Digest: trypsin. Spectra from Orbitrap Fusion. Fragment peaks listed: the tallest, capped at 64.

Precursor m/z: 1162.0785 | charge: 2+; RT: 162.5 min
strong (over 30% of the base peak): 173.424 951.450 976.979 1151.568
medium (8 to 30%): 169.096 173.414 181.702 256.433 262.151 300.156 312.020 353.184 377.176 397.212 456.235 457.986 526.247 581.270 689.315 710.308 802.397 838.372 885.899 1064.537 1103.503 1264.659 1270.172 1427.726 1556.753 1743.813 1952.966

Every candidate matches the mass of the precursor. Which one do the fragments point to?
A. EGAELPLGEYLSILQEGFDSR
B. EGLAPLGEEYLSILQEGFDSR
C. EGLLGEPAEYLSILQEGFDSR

B, i.e. EGLAPLGEEYLSILQEGFDSR. Count the b and y ions that match: 11 for A, 14 for B and 12 for C.

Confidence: very strong
Peak identities: 262.151 -> y2 +SR, 377.176 -> y3 +D, 581.270 -> y5 +GF, 710.308 -> y6 +E, 838.372 -> y7 +Q, 951.450 -> y8 +L, 1064.537 -> y9 +I, 1151.568 -> y10 +S, 1264.659 -> y11 +L, 1427.726 -> y12 +Y, 1556.753 -> y13 +E, 1952.966 -> y17, 976.979 -> y17^2, 300.156 -> b3 +EGL, 353.184 -> b4-H2O, 169.096 -> int. AP, 526.247 -> int. PLGEE, 689.315 -> int. PLGEEY